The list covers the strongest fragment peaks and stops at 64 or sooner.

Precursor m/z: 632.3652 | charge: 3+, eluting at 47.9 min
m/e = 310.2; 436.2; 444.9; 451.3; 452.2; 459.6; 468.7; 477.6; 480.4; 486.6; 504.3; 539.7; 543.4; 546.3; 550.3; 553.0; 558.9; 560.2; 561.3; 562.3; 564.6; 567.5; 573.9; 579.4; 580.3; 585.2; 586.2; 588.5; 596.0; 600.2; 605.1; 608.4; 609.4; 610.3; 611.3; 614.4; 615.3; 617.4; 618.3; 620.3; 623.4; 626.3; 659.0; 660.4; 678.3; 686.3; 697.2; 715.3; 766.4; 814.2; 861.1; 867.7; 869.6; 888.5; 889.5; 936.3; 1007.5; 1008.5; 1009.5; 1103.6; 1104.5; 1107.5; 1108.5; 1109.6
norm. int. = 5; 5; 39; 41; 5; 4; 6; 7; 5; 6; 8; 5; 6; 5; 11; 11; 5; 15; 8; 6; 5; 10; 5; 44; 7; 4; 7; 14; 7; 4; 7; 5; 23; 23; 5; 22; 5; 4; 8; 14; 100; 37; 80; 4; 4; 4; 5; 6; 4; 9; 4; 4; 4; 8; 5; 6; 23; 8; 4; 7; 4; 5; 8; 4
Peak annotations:
444.9  y5^2+
451.3  y1
452.2  y1 iso1
468.7  b6^2+
480.4  y6^2+
504.3  b2
553.0  b8^2+
579.4  y2
580.3  y2 iso1
588.5  y8^2+
609.4  b9^2+
623.4  y9-H2O^2+ or y9-NH3^2+
626.3  parent-H2O^3+
659.0  b10^2+
888.5  y5
889.5  y5 iso1
1007.5  b7
1008.5  b7 iso1
ID: (tmtpro)-QAESSEAPLVQK(tmtpro) [99%]
PTMs: a TMTpro tag on the N-terminus and a TMTpro tag on K12
Molecular formula: C70[13C]14H141N17[15N]4O27
Explained intensity: 60%
Bond coverage: 8 of 11
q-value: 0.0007
Precursor neutral mass: 1894.074 Da

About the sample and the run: organism=Homo sapiens. Proteolysis was carried out with trypsin. Setup: Orbitrap Fusion Lumos, CID. Expect fragment mass errors of up to 0.5 m/z.